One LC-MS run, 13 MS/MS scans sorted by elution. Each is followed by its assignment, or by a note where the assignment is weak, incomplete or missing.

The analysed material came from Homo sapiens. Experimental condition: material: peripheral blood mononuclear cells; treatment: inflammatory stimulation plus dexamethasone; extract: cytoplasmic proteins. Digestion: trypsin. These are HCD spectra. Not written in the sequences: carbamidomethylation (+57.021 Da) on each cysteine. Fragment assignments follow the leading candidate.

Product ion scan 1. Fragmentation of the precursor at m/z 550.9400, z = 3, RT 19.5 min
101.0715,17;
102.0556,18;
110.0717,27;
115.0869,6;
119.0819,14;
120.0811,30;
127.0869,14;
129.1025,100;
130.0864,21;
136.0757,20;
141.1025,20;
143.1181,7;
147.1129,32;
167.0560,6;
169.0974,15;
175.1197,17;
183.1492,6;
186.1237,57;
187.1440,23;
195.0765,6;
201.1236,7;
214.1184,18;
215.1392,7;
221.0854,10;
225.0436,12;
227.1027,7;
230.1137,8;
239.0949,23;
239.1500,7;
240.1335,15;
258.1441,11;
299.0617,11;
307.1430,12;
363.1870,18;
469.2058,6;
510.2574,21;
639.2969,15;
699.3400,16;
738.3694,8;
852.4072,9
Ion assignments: 147.1129 y1 +K, 363.1870 y3 +SE, 510.2574 y4 +F, 639.2969 y5 +E, 738.3694 y6 +V, 852.4072 y7 +N, 214.1184 b2 +NV, 699.3400 b6, 129.1025 y1-H2O, 130.0864 y1-NH3, 258.1441 y2-H2O, 186.1237 a2, 101.0715 Imm-Q, 102.0556 Imm-E, 120.0811 Imm-F
What it could be:
* NVQKNDVNVEFSEK picked at isotope +1 (75%)
* NVQKNDVN(+0.98)VEFSEK (5%)

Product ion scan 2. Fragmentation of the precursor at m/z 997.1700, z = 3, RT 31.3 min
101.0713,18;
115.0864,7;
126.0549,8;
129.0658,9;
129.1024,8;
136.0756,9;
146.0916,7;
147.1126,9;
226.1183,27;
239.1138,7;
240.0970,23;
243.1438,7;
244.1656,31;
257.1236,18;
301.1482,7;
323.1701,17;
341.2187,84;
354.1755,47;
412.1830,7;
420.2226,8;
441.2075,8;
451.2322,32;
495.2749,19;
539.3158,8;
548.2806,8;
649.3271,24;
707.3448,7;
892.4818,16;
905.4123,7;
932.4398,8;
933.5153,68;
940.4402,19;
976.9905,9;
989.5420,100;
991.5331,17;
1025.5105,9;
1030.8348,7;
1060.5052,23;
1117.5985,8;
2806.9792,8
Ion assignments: 147.1126 y1 +K, 244.1656 y2 +P, 341.2187 y3 +P, 539.3158 y5 +PT, 892.4818 y8 +PQQ, 989.5420 y9 +P, 495.2749 y9++, 1117.5985 y10 +Q, 301.1482 b4, 940.4402 b10, 129.1024 y1-H2O, 354.1755 b5-H2O, 226.1183 int PQ, 257.1236 int QQ, 323.1701 int QPP, 420.2226 int QPPP, 441.2075 int QSPQ, 451.2322 int PQQP, 548.2806 int PQQPP, 649.3271 int PPQQPT, 707.3448 int PPQQQQ, 101.0713 Imm-Q
What it could be:
* GSGVAQSPQQPPPQQQQQQPPQQPTPPK picked at isotope +1 (20%)
* GSGVAQSPQQPPPQQQQ(+0.98)QQPPQQPTPPK (15%)
* GSGVAQSPQQPPPQQQ(+0.98)QQQPPQQPTPPK (15%)
* GSGVAQSPQQPPPQQ(+0.98)QQQQPPQQPTPPK (10%)

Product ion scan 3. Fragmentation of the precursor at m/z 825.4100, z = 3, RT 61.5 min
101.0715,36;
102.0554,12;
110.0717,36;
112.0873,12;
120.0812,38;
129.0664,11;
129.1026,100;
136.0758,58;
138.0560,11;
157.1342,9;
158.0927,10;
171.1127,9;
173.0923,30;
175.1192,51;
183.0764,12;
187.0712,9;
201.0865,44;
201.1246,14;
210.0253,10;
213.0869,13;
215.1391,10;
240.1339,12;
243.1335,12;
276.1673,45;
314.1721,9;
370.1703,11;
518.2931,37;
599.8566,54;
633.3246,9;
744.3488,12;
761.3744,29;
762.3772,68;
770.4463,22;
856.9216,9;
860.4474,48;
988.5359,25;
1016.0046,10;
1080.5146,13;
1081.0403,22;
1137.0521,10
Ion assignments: 175.1192 y1 +R, 276.1673 y2 +T, 518.2931 y4 +LE, 633.3246 y5 +D, 761.3744 y6 +Q, 860.4474 y7 +V, 988.5359 y8 +K, 1016.0046 y17++, 1080.5146 y18++ +E, 1137.0521 y19++ +L, 201.0865 b2 +EA, 314.1721 b3 +L, 856.9216 b15++, 158.0927 y1-NH3, 744.3488 y6-NH3, 183.0764 b2-H2O, 102.0554 a1, 173.0923 a2, 215.1391 int LE-CO, 243.1335 int LE, 101.0715 Imm-Q, 112.0873 Imm-R-NH3, 762.3772 y6 M+1
What it could be:
* EALEAAEREETQQKVQDLETR picked at isotope +1 (90%)

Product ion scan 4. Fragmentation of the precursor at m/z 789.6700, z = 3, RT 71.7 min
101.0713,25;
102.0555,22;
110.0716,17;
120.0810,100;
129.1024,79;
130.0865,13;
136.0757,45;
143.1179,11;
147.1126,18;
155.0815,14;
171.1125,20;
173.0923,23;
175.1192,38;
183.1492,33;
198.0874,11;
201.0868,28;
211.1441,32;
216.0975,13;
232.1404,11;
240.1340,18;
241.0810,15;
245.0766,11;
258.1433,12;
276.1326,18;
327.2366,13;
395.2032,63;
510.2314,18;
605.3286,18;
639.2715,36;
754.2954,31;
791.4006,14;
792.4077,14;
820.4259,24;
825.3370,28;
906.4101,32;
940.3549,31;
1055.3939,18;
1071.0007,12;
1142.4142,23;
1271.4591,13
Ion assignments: 175.1192 y1 +R, 232.1404 y2 +G, 395.2032 y3 +Y, 510.2314 y4 +D, 639.2715 y5 +E, 754.2954 y6 +D, 825.3370 y7 +A, 940.3549 y8 +D, 1055.3939 y9 +D, 1142.4142 y10 +S, 1271.4591 y11 +E, 327.2366 b3 +KVV, 605.3286 b5 +DY, 820.4259 b7 +SQ, 211.1441 b2-NH3, 198.0874 int SQ-H2O, 216.0975 int SQ, 245.0766 int DE, 276.1326 int QF, 101.0713 Imm-Q, 102.0555 Imm-E, 120.0810 Imm-F, 136.0757 Imm-Y
What it could be:
* KVVDYSQFQ(+0.98)ESDDADEDYGR (55%)
* KVVDYSQFQESDDADEDYGR picked at isotope +1 (40%)
* KVVDYSQ(+0.98)FQESDDADEDYGR (5%)

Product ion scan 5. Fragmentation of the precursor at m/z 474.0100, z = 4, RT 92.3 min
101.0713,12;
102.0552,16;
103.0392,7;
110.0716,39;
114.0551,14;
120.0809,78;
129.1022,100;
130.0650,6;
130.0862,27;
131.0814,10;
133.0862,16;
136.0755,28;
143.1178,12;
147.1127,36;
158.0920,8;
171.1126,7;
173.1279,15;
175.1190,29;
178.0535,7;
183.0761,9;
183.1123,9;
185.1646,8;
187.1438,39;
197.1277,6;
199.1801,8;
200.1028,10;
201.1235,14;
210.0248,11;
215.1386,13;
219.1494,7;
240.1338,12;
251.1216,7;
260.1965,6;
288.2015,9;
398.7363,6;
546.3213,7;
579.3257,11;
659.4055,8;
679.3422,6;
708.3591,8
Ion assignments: 147.1127 y1 +K, 546.3213 y5, 659.4055 y6 +L, 398.7363 y7++ +H, 129.1022 y1-H2O, 130.0862 y1-NH3, 158.0920 a2, 101.0713 Imm-Q, 102.0552 Imm-E, 110.0716 Imm-H
What it could be:
* (+43.01)-AAQKINEGLEHLAKAEK (90%)

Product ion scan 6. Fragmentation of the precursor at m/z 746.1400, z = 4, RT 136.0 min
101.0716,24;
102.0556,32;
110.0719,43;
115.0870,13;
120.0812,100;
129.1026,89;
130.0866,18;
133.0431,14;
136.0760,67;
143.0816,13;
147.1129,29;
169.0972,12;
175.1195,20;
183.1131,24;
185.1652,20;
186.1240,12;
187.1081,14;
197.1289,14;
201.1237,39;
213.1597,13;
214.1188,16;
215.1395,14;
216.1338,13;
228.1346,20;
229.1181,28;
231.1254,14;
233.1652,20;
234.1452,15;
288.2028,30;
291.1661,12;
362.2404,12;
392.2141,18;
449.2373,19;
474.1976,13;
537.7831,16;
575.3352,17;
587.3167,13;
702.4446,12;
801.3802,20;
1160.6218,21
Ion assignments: 147.1129 y1 +K, 362.2404 y3 +SK, 197.1289 y5+++ +QV, 702.4446 y6 +I, 1160.6218 y10, 229.1181 b2 +EV, 129.1026 y1-H2O, 130.0866 y1-NH3, 575.3352 b5-H2O, 537.7831 b10-H2O++, 587.3167 b11-H2O++, 102.0556 a1, 201.1237 a2, 101.0716 Imm-Q, 110.0719 Imm-H, 133.0431 Imm-C(cam)
What it could be:
* EVVKHPSVESVVQCEIDEDVIQVSKK picked at isotope +1 (60%)

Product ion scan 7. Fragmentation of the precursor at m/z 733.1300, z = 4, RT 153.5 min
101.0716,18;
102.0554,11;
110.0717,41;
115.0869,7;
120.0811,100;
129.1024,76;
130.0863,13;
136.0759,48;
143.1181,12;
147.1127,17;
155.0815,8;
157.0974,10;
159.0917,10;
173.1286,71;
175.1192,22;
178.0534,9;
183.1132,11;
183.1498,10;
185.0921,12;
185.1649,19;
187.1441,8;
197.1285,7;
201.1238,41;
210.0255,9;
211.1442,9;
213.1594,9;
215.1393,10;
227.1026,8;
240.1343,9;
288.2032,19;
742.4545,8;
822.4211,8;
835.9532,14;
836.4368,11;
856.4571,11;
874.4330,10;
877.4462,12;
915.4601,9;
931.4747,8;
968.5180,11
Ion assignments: 175.1192 y1 +R, 742.4545 y7, 835.9532 y16++, 968.5180 y18++ +HK, 877.4462 y24+++, 201.1238 b2 +TV, 183.1132 b2-H2O, 173.1286 a2, 185.1649 int LV-CO, 213.1594 int LV, 102.0554 Imm-E, 110.0717 Imm-H, 120.0811 Imm-F
What it could be:
* TVVTGIEM(+15.99)FHKSLERAEAGDNLGALVR (60%)

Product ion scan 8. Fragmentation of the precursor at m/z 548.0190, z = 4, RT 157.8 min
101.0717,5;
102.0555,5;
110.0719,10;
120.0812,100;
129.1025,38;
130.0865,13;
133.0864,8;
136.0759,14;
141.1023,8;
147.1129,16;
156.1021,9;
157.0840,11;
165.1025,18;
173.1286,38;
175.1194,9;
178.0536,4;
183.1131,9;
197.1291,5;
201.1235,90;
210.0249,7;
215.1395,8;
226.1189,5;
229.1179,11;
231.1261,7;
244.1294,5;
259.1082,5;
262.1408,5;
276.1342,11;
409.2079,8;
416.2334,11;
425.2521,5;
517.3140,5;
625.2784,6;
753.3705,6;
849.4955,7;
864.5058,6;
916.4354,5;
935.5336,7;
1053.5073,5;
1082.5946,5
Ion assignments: 147.1129 y1 +K, 262.1408 y2 +D, 409.2079 y3 +F, 625.2784 y5 +TD, 753.3705 y6 +K, 916.4354 y7 +Y, 1053.5073 y8 +H, 229.1179 b2 +DI, 129.1025 y1-H2O, 130.0865 y1-NH3, 244.1294 y2-H2O, 201.1235 a2, 276.1342 int FQ, 101.0717 Imm-Q, 102.0555 Imm-E, 110.0719 Imm-H, 120.0812 Imm-F, 136.0759 Imm-Y
What it could be:
* DIFQEIFDKHYKTDFDK (99%)

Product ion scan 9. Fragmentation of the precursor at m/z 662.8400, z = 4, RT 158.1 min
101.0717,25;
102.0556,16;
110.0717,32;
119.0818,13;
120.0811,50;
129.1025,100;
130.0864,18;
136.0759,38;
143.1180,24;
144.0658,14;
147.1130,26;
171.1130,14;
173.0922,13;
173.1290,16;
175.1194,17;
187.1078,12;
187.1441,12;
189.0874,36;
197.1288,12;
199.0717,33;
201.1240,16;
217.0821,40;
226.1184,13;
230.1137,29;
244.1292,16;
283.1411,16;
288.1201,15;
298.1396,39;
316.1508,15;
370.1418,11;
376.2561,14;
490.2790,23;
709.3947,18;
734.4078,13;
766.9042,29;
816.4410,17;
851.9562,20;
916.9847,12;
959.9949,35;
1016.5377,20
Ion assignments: 147.1130 y1 +K, 376.2561 y3 +KT, 734.4078 y7, 709.3947 y14++, 766.9042 y15++ +D, 816.4410 y16++ +V, 851.9562 y17++ +A, 959.9949 y19++ +SE, 1016.5377 y20++ +L, 217.0821 b2 +DT, 316.1508 b3 +V, 129.1025 y1-H2O, 130.0864 y1-NH3, 199.0717 b2-H2O, 298.1396 b3-H2O, 189.0874 a2, 226.1184 int SGV-H2O, 244.1292 int SGV, 288.1201 int SEA, 101.0717 Imm-Q, 102.0556 Imm-E
What it could be:
* DTVATQ(+0.98)LSEAVDATRGAVQSGVDKTK (75%)
* DTVATQLSEAVDATRGAVQSGVDKTK picked at isotope +1 (15%)
The extra dalton could be deamidation or an isotope peak.

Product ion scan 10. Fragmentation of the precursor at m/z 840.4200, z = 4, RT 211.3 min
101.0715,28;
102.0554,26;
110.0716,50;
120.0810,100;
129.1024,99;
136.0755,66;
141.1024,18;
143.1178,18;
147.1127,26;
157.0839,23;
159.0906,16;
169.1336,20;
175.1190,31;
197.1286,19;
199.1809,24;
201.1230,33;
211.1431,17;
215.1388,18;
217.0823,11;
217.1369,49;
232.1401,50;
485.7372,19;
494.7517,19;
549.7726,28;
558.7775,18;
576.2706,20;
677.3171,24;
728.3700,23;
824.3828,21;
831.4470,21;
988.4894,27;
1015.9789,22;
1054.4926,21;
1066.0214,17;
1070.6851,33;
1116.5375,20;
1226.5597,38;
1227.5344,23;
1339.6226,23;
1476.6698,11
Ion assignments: 175.1190 y1 +R, 232.1401 y2 +G, 576.2706 y6, 677.3171 y7 +T, 824.3828 y8 +F, 1054.4926 y10 +VM, 1226.5597 y12 +GD, 1339.6226 y13 +I, 1476.6698 y14 +H, 1015.9789 y20++, 988.4894 b8, 494.7517 b8++, 1116.5375 b9 +Q, 558.7775 b9++, 728.3700 b6-NH3, 485.7372 b8-H2O++, 549.7726 b9-H2O++, 101.0715 a1, 201.1230 int SI, 217.0823 int ES, 102.0554 Imm-E, 110.0716 Imm-H, 120.0810 Imm-F
What it could be:
* QAERLFENQLVGPESIAHIGDVMFTGTADGR (90%)

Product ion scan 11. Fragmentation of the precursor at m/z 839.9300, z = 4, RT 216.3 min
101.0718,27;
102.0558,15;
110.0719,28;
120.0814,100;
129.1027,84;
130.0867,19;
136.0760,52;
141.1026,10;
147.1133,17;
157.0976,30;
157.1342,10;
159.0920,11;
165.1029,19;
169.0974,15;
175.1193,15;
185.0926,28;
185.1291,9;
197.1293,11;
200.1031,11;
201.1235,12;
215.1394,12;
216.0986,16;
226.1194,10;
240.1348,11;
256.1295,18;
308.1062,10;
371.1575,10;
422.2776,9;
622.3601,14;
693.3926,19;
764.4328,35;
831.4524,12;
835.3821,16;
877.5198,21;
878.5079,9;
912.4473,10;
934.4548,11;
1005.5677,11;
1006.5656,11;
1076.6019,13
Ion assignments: 147.1133 y1 +K, 422.2776 y3 +KF, 622.3601 y5 +AE, 693.3926 y6 +A, 764.4328 y7 +A, 877.5198 y8 +L, 1005.5677 y9 +Q, 1076.6019 y10 +A, 185.0926 b2 +SP, 256.1295 b3 +A, 835.3821 b8, 934.4548 b9 +V, 912.4473 b17++, 129.1027 y1-H2O, 130.0867 y1-NH3, 157.0976 a2, 141.1026 int PA-CO, 157.1342 int LA-CO, 169.0974 int PA, 185.1291 int LA, 200.1031 int QA, 201.1235 int LS, 216.0986 int SQ, 371.1575 int PASD, 101.0718 Imm-Q, 102.0558 Imm-E, 120.0814 Imm-F, 136.0760 Imm-Y, 1006.5656 y9 M+1
What it could be:
* SPASDTYIVFGEAKIEDLSQQAQLAAAEKFK picked at isotope +1 (55%)
* SPASDTYIVFGEAKIEDLSQ(+0.98)QAQLAAAEKFK (15%)
* SPASDTYIVFGEAKIEDLSQQ(+0.98)AQLAAAEKFK (15%)

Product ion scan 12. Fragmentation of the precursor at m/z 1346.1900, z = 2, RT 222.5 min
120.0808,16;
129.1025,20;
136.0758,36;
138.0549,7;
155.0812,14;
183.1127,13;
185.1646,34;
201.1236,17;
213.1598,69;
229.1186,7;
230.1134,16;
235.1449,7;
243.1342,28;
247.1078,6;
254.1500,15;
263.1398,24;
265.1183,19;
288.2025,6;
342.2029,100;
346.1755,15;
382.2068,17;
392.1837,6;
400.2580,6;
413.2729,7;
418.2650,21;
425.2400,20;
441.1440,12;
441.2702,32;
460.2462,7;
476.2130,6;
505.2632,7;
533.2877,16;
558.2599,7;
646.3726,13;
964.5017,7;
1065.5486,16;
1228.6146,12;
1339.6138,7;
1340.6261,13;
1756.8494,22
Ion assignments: 418.2650 y4, 533.2877 y5 +D, 646.3726 y6 +L, 964.5017 y9 +GNF, 1065.5486 y10 +T, 1228.6146 y11 +Y, 1756.8494 y16, 213.1598 b2 +VL, 342.2029 b3 +E, 441.2702 b4 +V, 129.1025 y1-H2O, 400.2580 y4-H2O, 185.1646 a2, 413.2729 a4, 155.0812 int PG, 201.1236 int EV-CO, 229.1186 int EV, 230.1134 int TQ, 235.1449 int VY-CO, 243.1342 int LE, 247.1078 int YT-H2O, 254.1500 int PGV, 263.1398 int VY, 265.1183 int YT, 382.2068 int QPGV, 505.2632 int LEVY, 120.0808 Imm-F, 136.0758 Imm-Y
What it could be:
* VLEVYTTQPGVQFYTGNFLDGTLK picked at isotope +1 (90%)

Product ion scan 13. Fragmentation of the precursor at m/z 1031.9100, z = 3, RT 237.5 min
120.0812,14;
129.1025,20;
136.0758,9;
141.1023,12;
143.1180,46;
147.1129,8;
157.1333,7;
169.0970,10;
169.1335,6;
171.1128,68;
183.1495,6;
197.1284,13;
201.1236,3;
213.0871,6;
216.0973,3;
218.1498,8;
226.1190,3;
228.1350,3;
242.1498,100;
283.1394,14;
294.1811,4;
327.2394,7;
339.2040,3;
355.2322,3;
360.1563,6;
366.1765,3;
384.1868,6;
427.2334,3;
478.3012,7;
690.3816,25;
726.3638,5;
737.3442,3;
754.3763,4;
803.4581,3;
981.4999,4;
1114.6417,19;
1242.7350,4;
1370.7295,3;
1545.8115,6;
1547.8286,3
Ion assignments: 147.1129 y1 +K, 218.1498 y2 +A, 478.3012 y4 +FL, 690.3816 y6 +PD, 803.4581 y7 +L, 1114.6417 y10 +PLT, 1242.7350 y11 +K, 1545.8115 y14 +GMD, 171.1128 b2 +GI, 242.1498 b3 +A, 355.2322 b4 +L, 129.1025 y1-H2O, 201.1236 y2-NH3, 143.1180 a2, 327.2394 a4, 141.1023 int PA-CO, 169.0970 int PA, 213.0871 int PD, 216.0973 int NT, 228.1350 int LN, 283.1394 int PAN, 360.1563 int PDF, 384.1868 int PANT, 120.0812 Imm-F
What it could be:
* GIALPANTAEGLLNVIGMDKPLTLPDFLAK picked at isotope +1 (85%)